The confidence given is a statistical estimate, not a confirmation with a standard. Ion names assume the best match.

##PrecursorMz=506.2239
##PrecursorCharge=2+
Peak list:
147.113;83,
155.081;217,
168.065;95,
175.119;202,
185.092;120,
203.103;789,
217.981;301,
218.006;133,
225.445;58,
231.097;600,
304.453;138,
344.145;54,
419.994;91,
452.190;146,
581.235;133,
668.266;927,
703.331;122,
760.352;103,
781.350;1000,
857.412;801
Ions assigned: 147.113: y1 +K, 781.350: y6, 231.097: b2 +ET, 203.103: a2
Assignment: ETERSDM(+15.99)K, leaning, 80%
Precursor neutral mass: 1010.433 Da

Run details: Taxon: Homo sapiens. Sample details: material: cells; extract: streptavidin pull-down of biotinylated proteins. Enzyme used for proteolysis: trypsin. Data were collected on Q Exactive HF. Where isotope peaks gave a fragment's charge, it was converted to its singly charged m/z.